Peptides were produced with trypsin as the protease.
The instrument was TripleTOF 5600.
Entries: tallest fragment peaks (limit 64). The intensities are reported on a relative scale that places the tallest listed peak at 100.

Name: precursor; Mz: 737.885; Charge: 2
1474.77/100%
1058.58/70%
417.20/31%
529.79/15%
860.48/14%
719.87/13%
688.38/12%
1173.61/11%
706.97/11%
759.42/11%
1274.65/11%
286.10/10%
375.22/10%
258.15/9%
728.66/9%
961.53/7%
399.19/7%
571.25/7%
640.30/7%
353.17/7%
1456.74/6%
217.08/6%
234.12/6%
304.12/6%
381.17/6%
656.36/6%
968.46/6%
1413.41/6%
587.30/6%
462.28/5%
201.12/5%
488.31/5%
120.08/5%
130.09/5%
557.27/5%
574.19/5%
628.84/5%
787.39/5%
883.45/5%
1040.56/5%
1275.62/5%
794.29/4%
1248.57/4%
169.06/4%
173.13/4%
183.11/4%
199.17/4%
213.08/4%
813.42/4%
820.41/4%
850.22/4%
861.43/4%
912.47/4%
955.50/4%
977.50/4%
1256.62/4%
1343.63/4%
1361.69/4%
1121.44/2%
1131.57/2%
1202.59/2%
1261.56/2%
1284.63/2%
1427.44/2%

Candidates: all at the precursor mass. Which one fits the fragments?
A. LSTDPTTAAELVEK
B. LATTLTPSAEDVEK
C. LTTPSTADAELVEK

Choose A, LSTDPTTAAELVEK. Tally of matched b and y ions: 14 for A, 2 for B and 5 for C.

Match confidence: 0.99
Ion assignments: 130.09 [y1-NH3] | 173.13 [a2] | 183.11 [b2-H2O] | 217.08 [internal TD] | 258.15 [y2-H2O] | 375.22 [y3] | 399.19 [b4-H2O] | 417.20 [b4] | 488.31 [y4] | 529.79 [y10++] | 587.30 [y11++] | 688.38 [y6] | 759.42 [y7] | 787.39 [b8] | 860.48 [y8] | 961.53 [y9] | 1040.56 [y10-H2O] | 1058.58 [y10] | 1173.61 [y11] | 1256.62 [y12-H2O] | 1274.65 [y12] | 1361.69 [y13] | 1474.77 [parent]